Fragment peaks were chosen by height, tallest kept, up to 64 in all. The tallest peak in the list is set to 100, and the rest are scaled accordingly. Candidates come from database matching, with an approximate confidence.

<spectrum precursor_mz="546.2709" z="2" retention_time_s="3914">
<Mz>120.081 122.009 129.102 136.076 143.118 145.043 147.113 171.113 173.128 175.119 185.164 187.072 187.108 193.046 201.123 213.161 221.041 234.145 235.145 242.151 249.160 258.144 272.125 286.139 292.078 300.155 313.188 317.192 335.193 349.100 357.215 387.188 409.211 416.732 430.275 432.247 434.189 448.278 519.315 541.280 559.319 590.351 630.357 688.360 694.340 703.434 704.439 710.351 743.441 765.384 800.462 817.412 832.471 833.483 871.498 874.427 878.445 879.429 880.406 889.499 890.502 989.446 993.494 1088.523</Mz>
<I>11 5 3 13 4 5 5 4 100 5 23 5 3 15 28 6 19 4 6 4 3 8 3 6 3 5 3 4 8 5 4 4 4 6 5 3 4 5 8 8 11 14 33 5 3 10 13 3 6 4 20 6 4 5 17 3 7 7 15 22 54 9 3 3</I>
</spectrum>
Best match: C[Methylthio]AAGLAELAAR 0.99
Mods: methylthio (MMTS) blocking on C1
Formula: C44H78N14O14S2
Monoisotopic mass: 1090.5263 Da
Precursor mass error: +0.8 ppm
Cleavages seen: 8 of 10
From protein: COP9 signalosome complex subunit 1 (Gps1, P97834)
Location: 231-241
Species: Rattus norvegicus
Stretches of unproven order: C1-A2
Annotation:
- 630.357: y6
- 800.462: y8
- 221.041: b2
- 871.498: y9
- 193.046: a2
- 559.319: y5
- 743.441: y7
- 175.119: y1
- 430.275: y4
- 349.100: b4
- 122.009: a1
- 317.192: y3
- 242.151: int. AGL
- 313.188: int. AAGL
- 292.078: b3

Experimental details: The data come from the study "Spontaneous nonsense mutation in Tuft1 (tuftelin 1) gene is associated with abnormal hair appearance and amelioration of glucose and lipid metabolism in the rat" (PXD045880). Sampled organism(s): Rattus norvegicus. Experimental condition: strain: BXH6 recombinant inbred; material: liver; genotype: Tuft1 nonsense mutant. Proteolysis was carried out with trypsin. These are HCD spectra acquired on Orbitrap Exploris 480.